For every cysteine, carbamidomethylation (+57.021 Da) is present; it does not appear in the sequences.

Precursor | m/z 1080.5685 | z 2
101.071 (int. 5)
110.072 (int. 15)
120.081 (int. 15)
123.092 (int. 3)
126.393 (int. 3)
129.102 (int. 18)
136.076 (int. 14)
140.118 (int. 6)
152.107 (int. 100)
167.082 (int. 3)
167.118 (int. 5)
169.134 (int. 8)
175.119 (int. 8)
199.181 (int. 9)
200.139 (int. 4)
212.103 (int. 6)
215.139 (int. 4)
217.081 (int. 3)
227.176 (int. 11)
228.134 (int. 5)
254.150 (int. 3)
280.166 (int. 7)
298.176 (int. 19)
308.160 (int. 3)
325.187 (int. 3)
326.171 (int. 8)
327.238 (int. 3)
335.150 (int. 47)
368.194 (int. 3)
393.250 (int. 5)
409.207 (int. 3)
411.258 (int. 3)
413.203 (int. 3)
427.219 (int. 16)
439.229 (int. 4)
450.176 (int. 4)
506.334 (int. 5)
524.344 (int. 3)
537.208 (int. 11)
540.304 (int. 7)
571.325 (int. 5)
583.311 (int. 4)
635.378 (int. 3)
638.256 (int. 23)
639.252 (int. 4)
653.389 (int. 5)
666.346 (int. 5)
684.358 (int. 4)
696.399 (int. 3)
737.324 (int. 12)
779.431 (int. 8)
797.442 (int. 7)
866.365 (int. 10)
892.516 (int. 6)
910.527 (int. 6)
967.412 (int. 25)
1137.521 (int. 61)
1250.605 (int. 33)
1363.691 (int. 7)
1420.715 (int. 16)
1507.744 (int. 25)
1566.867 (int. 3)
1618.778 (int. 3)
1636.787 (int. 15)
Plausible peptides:
1. LLTK(cr)ESGLLGLTEVTSDCR, probability 0.99
PTMs: crotonylation on K4; Theoretical neutral mass: 2159.1144 Da; Mass error: +3.7 ppm; Matched intensity: 63%; Protein match: Acetate kinase (ackA, P0A6A5); Protein positions: 269-287; Observed mass: 2159.122 Da
Assignments:
y10	1137.521
y2	335.150
y11	1250.605
y8	967.412
y14	1507.744
y5	638.256
TK(cr) internal	298.176
TK(cr)E internal	427.219
y13	1420.715
y15	1636.787
y6	737.324
y4	537.208
b2	227.176
y7	866.365
a2	199.181
K(cr)E internal	326.171
b7-H2O	779.431
y1	175.119
TK(cr)-H2O internal	280.166
b7	797.442
LTK(cr)E internal	540.304
y12	1363.691
b8-H2O	892.516
b8	910.527
LTK(cr)-H2O internal	393.250
b4-H2O	506.334
b5	653.389
y3	450.176
LT internal	215.139
K(cr)ES internal	413.203
b4	524.344
K(cr)E-H2O internal	308.160
b5-H2O	635.378
ES internal	217.081
y15-H2O	1618.778
LTK(cr) internal	411.258
TK(cr)E-H2O internal	409.207

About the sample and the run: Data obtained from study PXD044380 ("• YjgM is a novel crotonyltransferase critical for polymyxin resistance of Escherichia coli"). Sample organism: Escherichia coli. Sample details: material: whole-cell protein; genotype: wild type; extract: crotonyl-lysine peptide enrichment. Digestion was done with trypsin. The fragmentation method was HCD, and the measurements were made on Q Exactive.